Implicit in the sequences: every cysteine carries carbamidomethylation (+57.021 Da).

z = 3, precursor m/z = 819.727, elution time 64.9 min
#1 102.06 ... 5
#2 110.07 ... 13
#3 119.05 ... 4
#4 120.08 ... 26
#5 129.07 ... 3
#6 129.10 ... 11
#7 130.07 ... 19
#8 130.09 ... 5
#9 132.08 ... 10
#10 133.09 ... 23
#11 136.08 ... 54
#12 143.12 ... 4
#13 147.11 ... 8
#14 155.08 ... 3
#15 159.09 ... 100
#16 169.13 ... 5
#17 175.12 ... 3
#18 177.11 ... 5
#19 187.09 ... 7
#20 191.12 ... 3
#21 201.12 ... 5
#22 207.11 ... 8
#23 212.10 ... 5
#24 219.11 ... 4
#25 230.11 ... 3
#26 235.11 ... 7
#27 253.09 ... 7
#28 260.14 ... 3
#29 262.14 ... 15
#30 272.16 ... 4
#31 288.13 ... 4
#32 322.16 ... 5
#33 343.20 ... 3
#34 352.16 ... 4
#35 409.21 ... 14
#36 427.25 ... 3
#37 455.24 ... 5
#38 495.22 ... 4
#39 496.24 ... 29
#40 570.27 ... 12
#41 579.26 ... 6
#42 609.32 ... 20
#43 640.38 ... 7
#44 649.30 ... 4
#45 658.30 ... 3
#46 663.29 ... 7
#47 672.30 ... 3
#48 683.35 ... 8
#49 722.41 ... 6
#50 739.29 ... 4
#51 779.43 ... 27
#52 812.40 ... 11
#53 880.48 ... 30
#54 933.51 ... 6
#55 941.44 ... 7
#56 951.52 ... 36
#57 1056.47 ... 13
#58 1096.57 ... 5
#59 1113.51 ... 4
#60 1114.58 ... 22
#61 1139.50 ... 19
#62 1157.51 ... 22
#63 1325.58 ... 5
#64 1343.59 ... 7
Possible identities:
1. FAVHDLEEDTWYATGILSFDK | 99%
Modifications: none
Chemical formula: C114H161N25O36
Cleavages seen: 18 of 20
Protein: Haptoglobin (HP, P00738)
Position in protein: 359-379
Neutral mass: 2456.159 Da
Residues whose order the peaks leave open: F1-A2, V3-H4
Peak identities: 147.11: y1; 262.14: y2; 409.21: y3; 496.24: y4; 609.32: y5; 722.41: y6; 779.43: y7; 880.48: y8; 951.52: y9; 1114.58: y10; 219.11: b2; 455.24: b4; 570.27: b5; 683.35: b6; 812.40: b7; 941.44: b8; 1056.47: b9; 1157.51: b10; 579.26: b10²⁺; 1343.59: b11; 672.30: b11²⁺; 129.10: y1-H2O; 130.09: y1-NH3; 933.51: y9-H2O; 1096.57: y10-H2O; 1139.50: b10-H2O; 1325.58: b11-H2O; 663.29: b11-H2O²⁺; 191.12: a2; 427.25: a4; 201.12: internal-LS; 207.11: internal-YA-CO; 212.10: internal-ATG-H2O; 230.11: internal-ATG; 235.11: internal-YA; 253.09: internal-HD; 260.14: internal-TW-CO; 272.16: internal-TGI; 288.13: internal-TW; 343.20: internal-ATGI; 352.16: internal-VHD; 495.22: internal-HDLE; 102.06: Imm-E; 110.07: Imm-H; 120.08: Imm-F; 136.08: Imm-Y; 159.09: Imm-W

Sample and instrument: Sample origin: Homo sapiens. The sample: material: plasma; extract: strong anion exchange eluate, 0.4 M NaCl, chondroitinase ABC; method: Q Exactive, HCD. Note that fragmentation was by HCD.